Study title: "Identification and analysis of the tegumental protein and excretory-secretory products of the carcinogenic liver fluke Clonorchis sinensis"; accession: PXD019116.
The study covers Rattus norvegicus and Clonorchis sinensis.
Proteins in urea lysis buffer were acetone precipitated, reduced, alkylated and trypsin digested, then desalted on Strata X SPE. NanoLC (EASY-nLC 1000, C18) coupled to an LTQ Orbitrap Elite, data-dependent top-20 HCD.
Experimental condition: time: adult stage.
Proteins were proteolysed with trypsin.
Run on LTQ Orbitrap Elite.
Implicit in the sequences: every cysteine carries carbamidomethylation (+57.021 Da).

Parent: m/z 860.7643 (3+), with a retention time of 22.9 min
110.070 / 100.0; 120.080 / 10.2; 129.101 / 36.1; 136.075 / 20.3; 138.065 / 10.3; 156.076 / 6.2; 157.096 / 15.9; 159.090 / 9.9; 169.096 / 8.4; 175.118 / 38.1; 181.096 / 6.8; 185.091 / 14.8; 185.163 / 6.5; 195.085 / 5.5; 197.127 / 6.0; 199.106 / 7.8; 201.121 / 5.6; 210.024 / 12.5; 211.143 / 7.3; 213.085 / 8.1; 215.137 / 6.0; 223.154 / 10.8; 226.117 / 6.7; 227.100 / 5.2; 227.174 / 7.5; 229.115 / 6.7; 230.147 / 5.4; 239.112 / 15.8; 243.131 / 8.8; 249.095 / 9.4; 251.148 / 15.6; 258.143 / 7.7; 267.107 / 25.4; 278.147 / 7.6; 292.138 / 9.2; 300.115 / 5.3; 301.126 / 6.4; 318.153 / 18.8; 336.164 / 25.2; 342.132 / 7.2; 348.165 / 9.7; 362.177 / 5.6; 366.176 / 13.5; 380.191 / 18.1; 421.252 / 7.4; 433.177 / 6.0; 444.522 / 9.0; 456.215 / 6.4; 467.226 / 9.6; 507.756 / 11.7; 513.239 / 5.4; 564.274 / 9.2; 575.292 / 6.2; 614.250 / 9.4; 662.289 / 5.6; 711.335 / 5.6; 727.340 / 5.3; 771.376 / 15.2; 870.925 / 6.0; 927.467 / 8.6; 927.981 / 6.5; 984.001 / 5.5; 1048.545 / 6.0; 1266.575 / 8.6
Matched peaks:
- 175.118: y1
- 771.376: y6
- 927.467: y7
- 507.756: y8 2+
- 870.925: y15 2+
- 984.001: y17 2+
- 1048.545: y18 2+
- 185.091: b2
- 614.250: b5
- 727.340: b6
- 1266.575: y11-NH3
- 157.096: a2
- 362.177: internal-HEI-H2O
- 380.191: internal-HEI
- 456.215: internal-DSRP
- 513.239: internal-PGDSR
- 110.070: Imm-H
- 136.075: Imm-Y
- 159.090: Imm-W
Best match: SPYHEIIVETKPGDSRPPWTDR, probability 0.90
PTMs: none; Formula: C115H174N32O36; Monoisotopic mass: 2579.2769 Da; Mass error: -2.2 ppm; Backbone bonds with an ion: 9 of 21; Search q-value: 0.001; Residues whose order the peaks leave open: S1-P2, Y3-H4, V8-D14, P17-D21